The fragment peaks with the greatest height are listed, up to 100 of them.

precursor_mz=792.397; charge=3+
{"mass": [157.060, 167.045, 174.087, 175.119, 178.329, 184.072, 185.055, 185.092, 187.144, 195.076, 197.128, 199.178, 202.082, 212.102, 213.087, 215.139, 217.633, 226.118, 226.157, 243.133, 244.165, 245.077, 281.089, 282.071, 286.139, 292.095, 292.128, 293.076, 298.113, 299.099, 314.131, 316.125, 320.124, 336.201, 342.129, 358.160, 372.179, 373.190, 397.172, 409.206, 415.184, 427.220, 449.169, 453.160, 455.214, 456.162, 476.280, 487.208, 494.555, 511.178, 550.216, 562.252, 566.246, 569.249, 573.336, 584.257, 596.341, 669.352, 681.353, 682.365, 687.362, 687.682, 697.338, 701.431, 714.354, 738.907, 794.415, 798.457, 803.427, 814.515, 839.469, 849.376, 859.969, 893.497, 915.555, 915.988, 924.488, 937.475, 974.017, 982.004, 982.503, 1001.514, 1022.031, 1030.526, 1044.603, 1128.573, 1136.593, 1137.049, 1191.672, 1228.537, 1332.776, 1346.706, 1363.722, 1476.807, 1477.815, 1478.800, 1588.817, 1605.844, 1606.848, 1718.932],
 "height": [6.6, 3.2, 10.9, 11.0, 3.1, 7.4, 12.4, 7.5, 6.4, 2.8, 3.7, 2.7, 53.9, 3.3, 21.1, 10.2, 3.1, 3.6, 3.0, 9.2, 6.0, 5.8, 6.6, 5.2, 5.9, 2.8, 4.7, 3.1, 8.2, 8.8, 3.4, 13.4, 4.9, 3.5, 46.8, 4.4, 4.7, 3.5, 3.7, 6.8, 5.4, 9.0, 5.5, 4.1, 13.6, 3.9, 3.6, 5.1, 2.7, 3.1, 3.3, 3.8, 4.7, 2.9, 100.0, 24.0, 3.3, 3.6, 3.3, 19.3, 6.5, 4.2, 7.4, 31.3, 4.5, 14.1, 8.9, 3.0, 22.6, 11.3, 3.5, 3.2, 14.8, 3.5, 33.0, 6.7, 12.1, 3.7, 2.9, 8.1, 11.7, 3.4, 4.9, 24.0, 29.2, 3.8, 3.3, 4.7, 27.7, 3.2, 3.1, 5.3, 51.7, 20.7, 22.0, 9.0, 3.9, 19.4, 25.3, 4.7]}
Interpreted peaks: 175.12: y1 | 476.28: y4 | 573.34: y5 | 701.43: y6 | 814.52: y7 | 915.56: y8 | 1044.60: y9 | 1191.67: y10 | 596.34: y10++ | 1363.72: y11 | 682.37: y11++ | 1476.81: y12 | 738.91: y12++ | 1605.84: y13 | 803.43: y13++ | 1718.93: y14 | 859.97: y14++ | 924.49: y15++ | 982.00: y16++ | 1030.53: y17++ | 202.08: b2 | 316.13: b3 | 1346.71: y11-NH3 | 1588.82: y13-NH3 | 794.42: y13-H2O++ | 184.07: b2-H2O | 185.06: b2-NH3 | 298.11: b3-H2O | 299.10: b3-NH3 | 511.18: b5-NH3 | 174.09: a2 | 185.09: internal-PS | 187.14: internal-TL-CO | 197.13: internal-TL-H2O | 212.10: internal-NP | 213.09: internal-PD | 215.14: internal-TL | 226.16: internal-KP | 243.13: internal-EI | 245.08: internal-DE | 286.14: internal-ID[Carbamidomethyl] | 292.13: internal-D[Carbamidomethyl]F-CO | 320.12: internal-D[Carbamidomethyl]F | 342.13: internal-PDE | 358.16: internal-DEI | 372.18: internal-EIE | 397.17: internal-EID[Carbamidomethyl]-H2O | 415.18: internal-EID[Carbamidomethyl] | 449.17: internal-D[Carbamidomethyl]FE | 455.21: internal-PDEI | 550.22: internal-D[Carbamidomethyl]FET | 562.25: internal-EID[Carbamidomethyl]F | 584.26: internal-PDEIE | 697.34: internal-PDEIEI | 982.50: y16++ M+1 | 1477.82: y12 M+1 | 1606.85: y13 M+1
Candidate sequences:
1. NSNPDEIEID[Carbamidomethyl]FETLKPSTLR (probable)
PTMs: carbamidomethylation on D10; Calculated mass: 2374.1652 Da; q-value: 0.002; Protein match: Bromodomain-containing protein 4 (BRD4, O60885); Residues: 646-665; Species: Homo sapiens; Measured neutral mass: 2374.169 Da

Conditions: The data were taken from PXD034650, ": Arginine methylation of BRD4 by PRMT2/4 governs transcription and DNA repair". The sample originates from Homo sapiens. Recorded for this sample: strain: HEK293T; material: Myc-BRD4 immunoprecipitate gel band; genotype: overexpression of Myc-BRD4. Digestion: trypsin. Acquired on Orbitrap Fusion Lumos with HCD.